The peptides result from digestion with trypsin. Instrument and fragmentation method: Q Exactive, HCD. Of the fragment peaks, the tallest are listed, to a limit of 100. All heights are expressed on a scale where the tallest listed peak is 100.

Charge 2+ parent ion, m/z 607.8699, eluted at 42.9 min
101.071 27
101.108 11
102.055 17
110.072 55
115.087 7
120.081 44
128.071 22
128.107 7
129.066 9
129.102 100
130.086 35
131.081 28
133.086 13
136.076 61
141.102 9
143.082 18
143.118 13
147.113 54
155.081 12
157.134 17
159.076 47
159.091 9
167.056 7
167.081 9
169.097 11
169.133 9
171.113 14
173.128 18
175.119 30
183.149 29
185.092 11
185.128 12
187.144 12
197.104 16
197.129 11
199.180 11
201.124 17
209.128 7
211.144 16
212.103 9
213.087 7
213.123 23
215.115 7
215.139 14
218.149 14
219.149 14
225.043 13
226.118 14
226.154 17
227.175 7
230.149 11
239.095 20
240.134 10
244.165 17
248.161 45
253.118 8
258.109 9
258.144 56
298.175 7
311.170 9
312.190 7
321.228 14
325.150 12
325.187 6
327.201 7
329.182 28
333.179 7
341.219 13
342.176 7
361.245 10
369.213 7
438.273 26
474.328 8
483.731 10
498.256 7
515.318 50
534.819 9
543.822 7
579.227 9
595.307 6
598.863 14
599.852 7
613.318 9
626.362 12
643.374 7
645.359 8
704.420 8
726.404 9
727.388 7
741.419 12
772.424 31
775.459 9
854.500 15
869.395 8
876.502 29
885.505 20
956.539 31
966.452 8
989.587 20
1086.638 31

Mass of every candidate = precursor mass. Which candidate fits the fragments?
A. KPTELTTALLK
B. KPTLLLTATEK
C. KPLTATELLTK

KPLTATELLTK (C).

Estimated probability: 0.99
Interpreted peaks: a1 at 101.11, imm. E at 102.06, y1-H2O at 129.10, y1-NH3 at 130.09, y1 at 147.11, b2-NH3 at 209.13, b2 at 226.15, y2-H2O at 230.15, y2 at 248.16, b6-NH3^2 at 298.18, internal-PLT at 312.19, b3-H2O at 321.23, y3 at 361.25, y4 at 474.33, b10^2 at 534.82, y10^2 at 543.82, p-H2O^2 at 598.86, internal-PLTATE at 613.32, y6 at 704.42, b7 at 741.42, y7 at 775.46, b8 at 854.50, y8 at 876.50, y9 at 989.59, y10 at 1086.64